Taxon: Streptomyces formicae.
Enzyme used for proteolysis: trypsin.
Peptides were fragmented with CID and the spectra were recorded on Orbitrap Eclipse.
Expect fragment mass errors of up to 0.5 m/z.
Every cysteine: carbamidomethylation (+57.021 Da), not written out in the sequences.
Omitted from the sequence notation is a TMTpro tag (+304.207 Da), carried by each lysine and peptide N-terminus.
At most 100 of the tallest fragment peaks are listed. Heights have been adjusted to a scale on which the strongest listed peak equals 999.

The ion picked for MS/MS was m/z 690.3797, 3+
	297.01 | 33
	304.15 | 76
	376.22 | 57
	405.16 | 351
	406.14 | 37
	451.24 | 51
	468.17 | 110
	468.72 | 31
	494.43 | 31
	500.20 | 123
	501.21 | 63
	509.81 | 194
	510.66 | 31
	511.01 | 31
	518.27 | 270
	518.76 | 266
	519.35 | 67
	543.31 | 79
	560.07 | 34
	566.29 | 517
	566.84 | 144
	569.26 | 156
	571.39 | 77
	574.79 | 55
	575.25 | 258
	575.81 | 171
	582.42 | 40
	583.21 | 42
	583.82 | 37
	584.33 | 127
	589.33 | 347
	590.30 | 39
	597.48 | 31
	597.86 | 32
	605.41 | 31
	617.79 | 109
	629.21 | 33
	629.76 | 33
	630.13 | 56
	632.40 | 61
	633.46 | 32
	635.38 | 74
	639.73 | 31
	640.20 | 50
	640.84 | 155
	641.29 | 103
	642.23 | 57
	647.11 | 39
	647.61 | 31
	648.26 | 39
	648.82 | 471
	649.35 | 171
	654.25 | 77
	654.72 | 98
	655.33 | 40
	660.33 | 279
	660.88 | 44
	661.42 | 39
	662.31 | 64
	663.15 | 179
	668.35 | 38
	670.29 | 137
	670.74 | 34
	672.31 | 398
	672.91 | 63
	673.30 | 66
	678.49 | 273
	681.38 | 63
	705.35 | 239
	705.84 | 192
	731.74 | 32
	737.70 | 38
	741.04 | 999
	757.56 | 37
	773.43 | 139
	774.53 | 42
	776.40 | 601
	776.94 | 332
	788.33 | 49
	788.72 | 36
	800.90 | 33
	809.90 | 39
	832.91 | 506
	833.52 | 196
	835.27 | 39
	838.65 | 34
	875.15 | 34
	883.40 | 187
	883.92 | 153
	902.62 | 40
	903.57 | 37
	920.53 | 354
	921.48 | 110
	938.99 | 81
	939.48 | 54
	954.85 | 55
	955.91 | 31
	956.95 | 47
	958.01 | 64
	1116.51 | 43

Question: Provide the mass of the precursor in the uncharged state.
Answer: With 1.00728 as the proton mass, (m/z − 1.00728) × 3 = 2068.117 Da.

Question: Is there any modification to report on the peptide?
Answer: Modified: yes (oxidation on M6).

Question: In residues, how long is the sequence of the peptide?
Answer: Number of residues: 16.

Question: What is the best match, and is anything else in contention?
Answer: APSEVM[+15.9949]TLFLAALTER [99%]

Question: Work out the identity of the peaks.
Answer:
b11++	741.04
b12++	776.40
b8-H2O++	566.29
b13++	832.91
b9++	648.82
y8+	920.53
y3+	405.16
y5+	589.33
y6+	660.33
y4+	518.27
b7++	518.76
b8++	575.25
b10++	705.35
b14++	883.40
y7+	773.43
y4-H2O+	500.20
y8+ M+1	921.48
y11++	641.29
b15-H2O++	938.99
y2+	304.15
b1+	376.22
y7+ M+1	774.53
y5+ M+1	590.30
y3+ M+1	406.14

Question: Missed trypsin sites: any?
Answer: Missed cleavages: none.

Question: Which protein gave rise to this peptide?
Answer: Protein tyrosine/serine phosphatase (KY5_5387c, A0A291QG34), residues 223 to 238.

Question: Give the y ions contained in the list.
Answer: y2, y3, y4, y5, y6, y7, y8 and y11.

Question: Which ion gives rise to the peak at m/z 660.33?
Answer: The identity of the m/z 660.33 peak is y6+: the last 6 residues (AALTER), charge 1+.